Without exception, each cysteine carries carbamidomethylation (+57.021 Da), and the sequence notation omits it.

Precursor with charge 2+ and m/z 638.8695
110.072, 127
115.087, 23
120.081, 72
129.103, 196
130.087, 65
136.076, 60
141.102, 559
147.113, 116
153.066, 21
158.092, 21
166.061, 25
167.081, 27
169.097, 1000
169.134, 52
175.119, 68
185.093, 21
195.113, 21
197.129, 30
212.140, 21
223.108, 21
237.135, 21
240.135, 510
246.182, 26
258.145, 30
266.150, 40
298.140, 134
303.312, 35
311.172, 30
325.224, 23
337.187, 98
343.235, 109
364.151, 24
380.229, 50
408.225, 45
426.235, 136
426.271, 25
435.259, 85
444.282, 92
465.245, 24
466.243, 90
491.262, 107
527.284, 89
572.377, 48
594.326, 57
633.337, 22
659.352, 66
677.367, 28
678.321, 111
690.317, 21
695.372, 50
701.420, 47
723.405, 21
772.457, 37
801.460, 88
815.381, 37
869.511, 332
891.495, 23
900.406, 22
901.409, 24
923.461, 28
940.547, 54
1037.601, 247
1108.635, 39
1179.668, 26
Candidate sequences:
* PAAPAPAEKTPVK [0.99]
Formula: C58H97N15O17; Intensity explained: 77%; Bonds covered: 12 of 12; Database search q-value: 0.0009; Organism: Mus musculus; Measured neutral mass: 1275.724 Da; Termini: one end was not made by the enzyme
Fragment assignments: y1-H2O = 129.103 | y1-NH3 = 130.087 | a2 = 141.102 | y1 = 147.113 | b2 = 169.097 | PV-CO internal = 169.134 | PV internal = 197.129 | a3 = 212.140 | b3 = 240.135 | y2 = 246.182 | EK internal = 258.145 | PAP internal = 266.150 | PAE internal = 298.140 | AAPA internal = 311.172 | y3-H2O = 325.224 | b4 = 337.187 | y3 = 343.235 | a5 = 380.229 | b5 = 408.225 | PAEK internal = 426.235 | y4-H2O = 426.271 | y8++ = 435.259 | y4 = 444.282 | PAEKT internal = 527.284 | y5 = 572.377 | PAPAEK internal = 594.326 | y6 = 701.420 | y7 = 772.457 | y8 = 869.511 | y9 = 940.547 | y10 = 1037.601 | y11 = 1108.635 | y12 = 1179.668

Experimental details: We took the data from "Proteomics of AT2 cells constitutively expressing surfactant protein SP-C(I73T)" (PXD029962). Sample origin: Mus musculus. Experimental condition: strain: C57BL/6J; material: isolated lung alveolar type 2 cells; genotype: wild type (WT/CreERT). The peptides come from proteins digested with trypsin. Recorded with HCD fragmentation (instrument: Q Exactive HF).